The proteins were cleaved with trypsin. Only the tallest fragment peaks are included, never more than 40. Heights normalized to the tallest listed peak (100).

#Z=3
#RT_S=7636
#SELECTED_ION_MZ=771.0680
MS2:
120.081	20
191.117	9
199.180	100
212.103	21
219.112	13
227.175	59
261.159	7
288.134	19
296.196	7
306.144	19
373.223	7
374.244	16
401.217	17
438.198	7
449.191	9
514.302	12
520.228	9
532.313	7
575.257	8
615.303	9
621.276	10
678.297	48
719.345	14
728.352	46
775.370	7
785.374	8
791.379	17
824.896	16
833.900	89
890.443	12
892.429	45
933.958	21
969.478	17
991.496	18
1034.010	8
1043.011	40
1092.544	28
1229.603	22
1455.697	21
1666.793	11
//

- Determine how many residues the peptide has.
  22 residues.

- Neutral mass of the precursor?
  2310.182 Da, which is the difference m/z − 1.00728 multiplied by 3.

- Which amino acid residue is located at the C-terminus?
  R = arginine.

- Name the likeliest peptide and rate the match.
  {"IIFASLPNPEHTVTIGTAGC(cam)GR": 0.99}

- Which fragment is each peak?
  Imm-F = 120.08, internal FA-CO = 191.12, a2 = 199.18, internal PN = 212.10, internal FA = 219.11, b2 = 227.18, internal IF = 261.16, internal FAS-H2O = 288.13, internal FAS = 306.14, b3 = 374.24, internal PNPE = 438.20, y4 = 449.19, b5-H2O = 514.30, y5 = 520.23, b5 = 532.31, internal PNPEH = 575.26, y12++ = 615.30, y6 = 621.28, y7 = 678.30, y14-H2O++ = 719.35, y14++ = 728.35, y15++ = 785.37, y8 = 791.38, y16-H2O++ = 824.90, y16++ = 833.90, y17++ = 890.44, y9 = 892.43, y18++ = 933.96, y19++ = 969.48, y10 = 991.50, y20-H2O++ = 1034.01, y20++ = 1043.01, y11 = 1092.54, y12 = 1229.60, y14 = 1455.70, y16 = 1666.79

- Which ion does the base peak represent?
  m/z 199.180 is assigned as a2, that is, the first 2 residues (II), charge 1+, minus CO.

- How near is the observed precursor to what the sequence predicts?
  The calculated m/z equals 771.0670; accordingly, the error equals +1.3 ppm.